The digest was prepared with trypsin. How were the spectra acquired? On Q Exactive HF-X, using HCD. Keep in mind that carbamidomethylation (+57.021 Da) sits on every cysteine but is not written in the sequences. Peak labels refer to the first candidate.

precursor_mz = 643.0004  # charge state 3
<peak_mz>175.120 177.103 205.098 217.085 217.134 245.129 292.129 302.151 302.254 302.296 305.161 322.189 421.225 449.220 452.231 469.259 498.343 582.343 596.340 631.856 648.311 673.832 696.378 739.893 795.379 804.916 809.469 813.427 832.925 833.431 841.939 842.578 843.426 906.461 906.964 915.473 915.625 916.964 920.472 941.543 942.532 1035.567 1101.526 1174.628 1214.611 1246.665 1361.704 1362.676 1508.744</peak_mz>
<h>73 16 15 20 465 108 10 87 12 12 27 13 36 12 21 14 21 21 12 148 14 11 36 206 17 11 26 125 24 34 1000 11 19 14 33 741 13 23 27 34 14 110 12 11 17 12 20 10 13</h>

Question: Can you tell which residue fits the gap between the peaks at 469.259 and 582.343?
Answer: The step is 113.084; leucine or isoleucine (L/I) has residue mass 113.084 and matches it.

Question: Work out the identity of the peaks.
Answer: y1 = 175.120 | y2 = 322.189 | y3 = 469.259 | y4 = 582.343 | y6 = 809.469 | y8 = 1035.567 | y9^2+ = 596.340 | y10^2+ = 631.856 | y11^2+ = 696.378 | y12^2+ = 739.893 | y13^2+ = 813.427 | y14^2+ = 841.939 | y15^2+ = 915.473 | b2 = 245.129 | b3 = 302.151 | b4 = 449.220 | y2-NH3 = 305.161 | y3-NH3 = 452.231 | y13-NH3^2+ = 804.916 | y14-NH3^2+ = 833.431 | y15-H2O^2+ = 906.461 | y15-NH3^2+ = 906.964 | a2 = 217.134 | a4 = 421.225 | internal FG-CO = 177.103 | internal FG = 205.098 | internal SE = 217.085 | internal GFS = 292.129

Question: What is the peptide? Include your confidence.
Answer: PFGFSEARPENLLFFR (0.99)

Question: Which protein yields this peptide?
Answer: Light harvesting complex protein (LHCP30, D7FQJ9), residues 59 to 74.

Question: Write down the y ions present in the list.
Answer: y1, y2, y3, y4, y6, y8, y9, y10, y11, y12, y13, y14 and y15.

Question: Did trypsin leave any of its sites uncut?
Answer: Zero missed sites.

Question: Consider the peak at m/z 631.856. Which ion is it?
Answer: The ion y10^2+ accounts for m/z 631.856: the last 10 residues (ARPENLLFFR), charge 2+.